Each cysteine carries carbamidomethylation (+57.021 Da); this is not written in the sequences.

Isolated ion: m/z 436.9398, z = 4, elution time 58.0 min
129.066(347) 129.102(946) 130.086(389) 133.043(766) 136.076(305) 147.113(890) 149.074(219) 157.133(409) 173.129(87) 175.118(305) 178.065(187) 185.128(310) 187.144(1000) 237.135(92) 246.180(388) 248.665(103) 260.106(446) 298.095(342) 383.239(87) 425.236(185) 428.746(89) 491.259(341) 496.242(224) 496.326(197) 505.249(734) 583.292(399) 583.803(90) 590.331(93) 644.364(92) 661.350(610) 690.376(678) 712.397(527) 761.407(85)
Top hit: MQCCGVCHTDLHVK
P(correct): 99%
Molecular formula: C69H113N23O22S4; Protein match: alcohol dehydrogenase (adhP, Q88G86); Protein's organism: Pseudomonas putida; Neutral mass: 1743.730 Da
Explained peaks:
129.066(347)[?] 129.102(946)[y1-H2O+] 130.086(389)[y1-NH3+] 133.043(766)[immonium C(cam)] 136.076(305)[?] 147.113(890)[y1+] 149.074(219)[?] 157.133(409)[?] 173.129(87)[?] 175.118(305)[?] 178.065(187)[?] 185.128(310)[?] 187.144(1000)[?] 237.135(92)[?] 246.180(388)[y2+] 248.665(103)[y4++] 260.106(446)[b2+] 298.095(342)[?] 383.239(87)[y3+] 425.236(185)[y7++] 428.746(89)[?] 491.259(341)[?] 496.242(224)[y8-H2O++] 496.326(197)[y4+] 505.249(734)[y8++] 583.292(399)[y10++] 583.803(90)[?] 590.331(93)[?] 644.364(92)[?] 661.350(610)[?] 690.376(678)[?] 712.397(527)[y6+] 761.407(85)[?]

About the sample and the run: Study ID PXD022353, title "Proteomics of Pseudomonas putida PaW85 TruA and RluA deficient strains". Sample organism: Pseudomonas putida KT2440. Experimental condition: strain: PaW85 (KT2440 isogenic); material: whole cells; genotype: rluA deletion; medium: M9 glucose + casamino acids; time: mid-log phase. Digest: trypsin. The instrument in this experiment was LTQ Orbitrap XL.